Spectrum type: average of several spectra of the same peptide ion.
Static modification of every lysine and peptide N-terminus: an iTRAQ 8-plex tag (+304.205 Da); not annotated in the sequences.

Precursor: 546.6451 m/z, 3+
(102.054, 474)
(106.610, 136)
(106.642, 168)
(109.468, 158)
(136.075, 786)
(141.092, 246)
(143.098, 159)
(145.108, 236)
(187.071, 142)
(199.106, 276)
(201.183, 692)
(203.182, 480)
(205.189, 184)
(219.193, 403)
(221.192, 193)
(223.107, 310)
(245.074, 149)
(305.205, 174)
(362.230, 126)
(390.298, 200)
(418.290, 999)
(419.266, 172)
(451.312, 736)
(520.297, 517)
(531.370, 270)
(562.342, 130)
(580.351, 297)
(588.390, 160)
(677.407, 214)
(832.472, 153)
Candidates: {"LLGEDEPEK": "99%"}
Elemental formula: C58[13C]14H120N16[15N]2O24 | Intensity explained: 41%
Ions assigned:
102.054 → imm(E)
305.205 → whole tag
390.298 → a1
418.290 → b1
451.312 → y1
531.370 → b2
562.342 → y2-H2O
580.351 → y2
588.390 → b3
677.407 → y3
832.472 → b5

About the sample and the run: Origin (species): Arabidopsis thaliana. Peptide fragmentation: HCD.